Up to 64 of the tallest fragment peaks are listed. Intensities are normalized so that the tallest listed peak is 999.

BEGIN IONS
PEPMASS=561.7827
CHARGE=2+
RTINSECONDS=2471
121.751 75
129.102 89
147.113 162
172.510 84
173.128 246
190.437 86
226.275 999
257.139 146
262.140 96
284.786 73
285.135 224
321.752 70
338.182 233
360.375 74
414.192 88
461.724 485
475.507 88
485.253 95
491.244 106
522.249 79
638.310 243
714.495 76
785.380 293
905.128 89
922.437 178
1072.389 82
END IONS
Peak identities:
147.113,y1 +K
262.140,y2 +D
491.244,y5 +ASA
638.310,y6 +F
785.380,y7 +F
922.437,y8 +H
461.724,y8²⁺
338.182,b3 +TVH
485.253,b4 +F
129.102,y1-H2O
173.128,a2
257.139,HF-CO internal
285.135,HF internal
Likeliest peptide: TVHFFASADK
Est. probability: 99%
PTMs: none | Precursor error: +0.3 ppm | Bonds covered: 6 of 9 | Observed mass: 1121.551 Da

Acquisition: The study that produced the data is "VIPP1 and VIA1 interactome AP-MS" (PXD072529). Species in the dataset: Synechocystis sp. PCC 6803 and Chlamydomonas reinhardtii. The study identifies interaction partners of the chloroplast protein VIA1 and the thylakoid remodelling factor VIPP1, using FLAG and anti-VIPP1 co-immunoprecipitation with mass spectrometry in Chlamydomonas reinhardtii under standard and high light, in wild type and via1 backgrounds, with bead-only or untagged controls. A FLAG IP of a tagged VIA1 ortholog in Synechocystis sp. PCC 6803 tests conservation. The sample: extract: co-immunoprecipitation eluate, in-gel trypsin digest. Protease used: trypsin. Fragmentation technique: HCD.